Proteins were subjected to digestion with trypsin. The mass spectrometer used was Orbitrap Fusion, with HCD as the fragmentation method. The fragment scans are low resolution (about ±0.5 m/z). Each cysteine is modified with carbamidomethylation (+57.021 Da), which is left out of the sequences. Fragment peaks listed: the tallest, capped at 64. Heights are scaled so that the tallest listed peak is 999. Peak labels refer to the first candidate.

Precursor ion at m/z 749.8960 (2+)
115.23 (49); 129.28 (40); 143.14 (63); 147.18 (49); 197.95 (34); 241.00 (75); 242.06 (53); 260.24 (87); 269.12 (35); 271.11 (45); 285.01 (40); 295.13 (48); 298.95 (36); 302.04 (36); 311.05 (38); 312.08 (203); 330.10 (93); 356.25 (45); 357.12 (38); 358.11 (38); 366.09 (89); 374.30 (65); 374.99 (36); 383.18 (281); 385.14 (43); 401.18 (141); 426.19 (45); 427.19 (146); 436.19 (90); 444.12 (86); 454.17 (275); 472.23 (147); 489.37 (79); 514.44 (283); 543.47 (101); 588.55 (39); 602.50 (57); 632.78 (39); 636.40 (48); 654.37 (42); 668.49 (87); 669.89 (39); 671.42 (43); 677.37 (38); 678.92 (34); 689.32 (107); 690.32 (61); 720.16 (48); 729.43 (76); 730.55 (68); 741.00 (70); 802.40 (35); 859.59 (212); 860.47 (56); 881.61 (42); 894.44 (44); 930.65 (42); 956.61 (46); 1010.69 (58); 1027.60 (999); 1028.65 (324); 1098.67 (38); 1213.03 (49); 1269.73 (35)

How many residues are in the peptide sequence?
17 residues long.

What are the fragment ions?
y1	147.18
y3	374.30
y4	489.37
y5	602.50
y6	689.32
y7	802.40
y8	859.59
y9	930.65
y10	1027.60
y10^2+	514.44
y11	1098.67
y14	1269.73
y15^2+	678.92
b2	143.14
b6	401.18
b7	472.23
y3-H2O	356.25
y6-H2O	671.42
b4-H2O	269.12
b6-H2O	383.18
b7-H2O	454.17
a2	115.23
a7	444.12
parent-H2O^2+	741.00
y6 M+1	690.32
y8 M+1	860.47
y10 M+1	1028.65

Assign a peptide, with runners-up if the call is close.
AASGGGAPAGLSLDQVK [almost certain]

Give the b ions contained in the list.
b2, b6 and b7.

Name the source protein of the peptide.
Acetyltransferase component of pyruvate dehydrogenase complex (Mchl_3017, B7KRB9), residues 215 to 231.

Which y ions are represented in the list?
y1, y3, y4, y5, y6, y7, y8, y9, y10, y11, y14 and y15.